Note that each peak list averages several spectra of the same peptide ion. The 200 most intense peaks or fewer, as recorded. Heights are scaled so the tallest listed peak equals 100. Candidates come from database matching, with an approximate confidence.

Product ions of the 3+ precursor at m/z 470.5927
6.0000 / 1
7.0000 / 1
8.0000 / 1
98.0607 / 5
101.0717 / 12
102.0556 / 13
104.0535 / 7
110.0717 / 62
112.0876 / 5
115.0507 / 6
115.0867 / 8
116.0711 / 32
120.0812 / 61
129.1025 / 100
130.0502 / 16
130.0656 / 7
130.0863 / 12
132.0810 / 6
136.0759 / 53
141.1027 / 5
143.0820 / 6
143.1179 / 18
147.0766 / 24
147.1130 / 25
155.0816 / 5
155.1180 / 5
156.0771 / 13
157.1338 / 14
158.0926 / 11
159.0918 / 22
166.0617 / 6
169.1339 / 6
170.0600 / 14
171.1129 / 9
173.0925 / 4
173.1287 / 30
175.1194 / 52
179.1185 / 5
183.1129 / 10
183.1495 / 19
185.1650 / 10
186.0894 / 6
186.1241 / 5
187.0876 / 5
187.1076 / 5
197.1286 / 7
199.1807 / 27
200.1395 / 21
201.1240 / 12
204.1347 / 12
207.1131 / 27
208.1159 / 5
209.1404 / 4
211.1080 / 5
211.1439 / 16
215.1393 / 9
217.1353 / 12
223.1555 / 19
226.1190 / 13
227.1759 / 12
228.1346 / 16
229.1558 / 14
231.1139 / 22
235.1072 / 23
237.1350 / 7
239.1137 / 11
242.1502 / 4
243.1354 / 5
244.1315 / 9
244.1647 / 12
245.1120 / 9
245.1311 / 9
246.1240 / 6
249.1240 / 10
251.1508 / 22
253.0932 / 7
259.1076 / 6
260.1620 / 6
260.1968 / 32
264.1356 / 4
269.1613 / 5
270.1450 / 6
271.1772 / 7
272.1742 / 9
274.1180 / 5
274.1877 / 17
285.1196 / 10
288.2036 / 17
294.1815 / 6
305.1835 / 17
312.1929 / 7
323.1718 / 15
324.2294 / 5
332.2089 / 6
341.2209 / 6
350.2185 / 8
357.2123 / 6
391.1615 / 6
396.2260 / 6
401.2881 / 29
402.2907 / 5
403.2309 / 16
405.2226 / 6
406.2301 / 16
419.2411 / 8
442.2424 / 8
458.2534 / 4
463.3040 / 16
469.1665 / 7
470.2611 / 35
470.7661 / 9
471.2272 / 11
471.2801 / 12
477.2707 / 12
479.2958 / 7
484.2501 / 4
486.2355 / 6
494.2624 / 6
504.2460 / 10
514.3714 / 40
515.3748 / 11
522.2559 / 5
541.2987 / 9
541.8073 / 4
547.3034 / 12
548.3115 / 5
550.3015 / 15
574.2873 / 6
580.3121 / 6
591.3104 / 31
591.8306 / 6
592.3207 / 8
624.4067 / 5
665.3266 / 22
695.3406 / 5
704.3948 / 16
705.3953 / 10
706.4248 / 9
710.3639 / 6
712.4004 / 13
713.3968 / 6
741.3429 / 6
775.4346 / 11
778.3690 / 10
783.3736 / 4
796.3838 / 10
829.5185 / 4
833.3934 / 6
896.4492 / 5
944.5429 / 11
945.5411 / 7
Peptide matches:
1. YASSILALNATTGK (prob. 99%)
Modified residues: none
Molecular formula: C62H104N16O21
Bonds covered: 10 of 13
Organism: Escherichia coli
Order not fixed by the main ion series: Y1-A2, S3-I5
Assignments:
147.1130 y1
204.1347 y2
305.1835 y3
406.2301 y4
477.2707 y5
591.3104 y6
704.3948 y7
775.4346 y8
235.1072 b2
522.2559 b5
129.1025 y1-H2O
130.0863 y1-NH3
186.1241 y2-H2O
187.1076 y2-NH3
574.2873 y6-NH3
391.1615 b4-H2O
504.2460 b5-H2O
207.1131 a2
494.2624 a5
705.3953 prec++
136.0759 imm(Y)
208.1159 a2 isotope
592.3207 y6 isotope

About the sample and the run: Species of origin: Escherichia coli. The technique used to fragment the peptides was HCD.